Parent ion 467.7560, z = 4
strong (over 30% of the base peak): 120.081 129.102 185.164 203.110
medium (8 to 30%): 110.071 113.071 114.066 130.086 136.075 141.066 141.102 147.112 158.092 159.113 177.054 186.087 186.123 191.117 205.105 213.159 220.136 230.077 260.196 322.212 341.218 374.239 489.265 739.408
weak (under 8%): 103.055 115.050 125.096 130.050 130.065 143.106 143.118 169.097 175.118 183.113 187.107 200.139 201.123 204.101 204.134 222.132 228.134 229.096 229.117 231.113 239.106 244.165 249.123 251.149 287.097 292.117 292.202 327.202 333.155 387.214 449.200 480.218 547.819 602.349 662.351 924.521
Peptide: VINAFNDGLK(cam)HLDNLK (80%); VINAFNDGLKH(cam)LDNLK (10%)
Localization is not certain.
Explained peaks under the best match: {"imm. H": 110.071, "imm. F": 120.081, "y_1-H2O": 129.102, "y_1-NH3": 130.086, "y_1": 147.112, "a_2": 185.164, "b_2": 213.159, "y_2": 260.196, "internal-NDG": 287.097, "b_3": 327.202, "internal-NAF": 333.155, "y_3": 374.239, "internal-HLDN": 480.218, "y_4": 489.265, "y_9^2": 547.819, "y_5": 602.349, "y_11^2": 662.351, "y_6": 739.408, "y_7": 924.521}

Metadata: Sample organism: Rattus norvegicus. For digestion, trypsin was used.